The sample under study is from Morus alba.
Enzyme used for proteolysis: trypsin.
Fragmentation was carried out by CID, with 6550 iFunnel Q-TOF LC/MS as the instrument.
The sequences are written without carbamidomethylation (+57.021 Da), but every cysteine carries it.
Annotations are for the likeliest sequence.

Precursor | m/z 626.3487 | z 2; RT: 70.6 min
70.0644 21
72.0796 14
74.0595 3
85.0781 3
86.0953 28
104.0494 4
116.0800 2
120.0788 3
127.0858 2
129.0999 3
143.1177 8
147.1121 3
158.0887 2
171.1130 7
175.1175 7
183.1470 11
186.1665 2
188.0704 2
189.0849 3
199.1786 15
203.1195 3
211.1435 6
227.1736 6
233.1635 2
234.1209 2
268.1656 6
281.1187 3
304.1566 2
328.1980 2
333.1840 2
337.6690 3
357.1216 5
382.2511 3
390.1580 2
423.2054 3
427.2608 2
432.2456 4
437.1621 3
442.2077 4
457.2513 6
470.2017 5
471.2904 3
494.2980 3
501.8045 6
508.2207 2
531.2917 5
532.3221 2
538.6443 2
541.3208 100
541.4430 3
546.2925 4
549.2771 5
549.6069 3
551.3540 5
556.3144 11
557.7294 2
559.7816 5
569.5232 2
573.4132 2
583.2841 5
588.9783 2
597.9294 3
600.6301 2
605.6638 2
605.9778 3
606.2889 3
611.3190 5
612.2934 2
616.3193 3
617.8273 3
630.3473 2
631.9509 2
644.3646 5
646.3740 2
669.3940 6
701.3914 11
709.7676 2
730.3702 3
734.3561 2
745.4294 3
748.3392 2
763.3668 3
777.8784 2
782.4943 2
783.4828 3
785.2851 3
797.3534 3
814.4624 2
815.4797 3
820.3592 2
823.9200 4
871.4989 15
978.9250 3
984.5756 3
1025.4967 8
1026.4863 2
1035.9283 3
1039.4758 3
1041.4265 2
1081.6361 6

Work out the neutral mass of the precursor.
The value is 1250.683 Da, the product of (m/z − 1.00728) and 2.

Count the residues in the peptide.
It has 12 residues.

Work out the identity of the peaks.
mz,ion
175.1175,y1
457.2513,y4
556.3144,y5
669.3940,y6
782.4943,y7
357.1216,b4
470.2017,b5
583.2841,b6
158.0887,y1-NH3
442.2077,a5
617.8273,parent-NH3^2
70.0644,immonium P
72.0796,immonium V
86.0953,immonium L/I
104.0494,immonium M

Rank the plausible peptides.
* [Gln->pyro-Glu]-QGGMILIVPQGR (prob. 0.98)

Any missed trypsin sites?
Missed cleavages: none.